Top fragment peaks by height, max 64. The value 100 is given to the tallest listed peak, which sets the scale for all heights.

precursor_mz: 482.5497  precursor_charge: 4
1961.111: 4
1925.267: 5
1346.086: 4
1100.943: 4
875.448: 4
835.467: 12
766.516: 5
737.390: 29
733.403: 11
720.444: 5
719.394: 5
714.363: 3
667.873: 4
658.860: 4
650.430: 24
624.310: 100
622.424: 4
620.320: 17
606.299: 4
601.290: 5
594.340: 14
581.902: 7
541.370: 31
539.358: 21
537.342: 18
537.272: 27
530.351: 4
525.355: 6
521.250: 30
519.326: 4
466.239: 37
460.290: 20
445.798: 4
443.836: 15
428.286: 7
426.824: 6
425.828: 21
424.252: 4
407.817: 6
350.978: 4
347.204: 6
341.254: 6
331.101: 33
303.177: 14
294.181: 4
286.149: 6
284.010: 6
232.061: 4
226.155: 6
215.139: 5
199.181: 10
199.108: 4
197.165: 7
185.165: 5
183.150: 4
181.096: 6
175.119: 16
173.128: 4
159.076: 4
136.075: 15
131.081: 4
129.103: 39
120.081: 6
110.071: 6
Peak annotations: 131.081 -> internal-SA-CO | 136.075 -> Y immonium | 159.076 -> internal-SA | 175.119 -> y1 | 181.096 -> internal-PT-H2O | 199.108 -> internal-PT | 215.139 -> internal-TI | 226.155 -> internal-PK | 286.149 -> y2-NH3 | 303.177 -> y2 | 341.254 -> b3 | 424.252 -> internal-PKPT | 428.286 -> b4 | 466.239 -> y3 | 530.351 -> b10-H2O^2+ | 537.272 -> y4 | 537.342 -> internal-PKPTI | 539.358 -> b10^2+ | 541.370 -> b5 | 606.299 -> y5-H2O | 624.310 -> y5 | 737.390 -> y6 | 766.516 -> b7
Peptide: KVLSLPKPTIILSAYQR, very strong, 99%
Molecular formula: C90H155N23O23
Theoretical neutral mass: 1926.1666 Da
Error: +1.6 ppm
Share of listed intensity explained: 49%
Source protein: Nuclear pore complex protein Nup88 (NUP88, Q99567)
Location: 695-711
Observed mass: 1926.170 Da
Residues whose order the peaks leave open: K1-L3, P6-K7, P8-I10

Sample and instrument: Sample: Homo sapiens. Fragmented using HCD.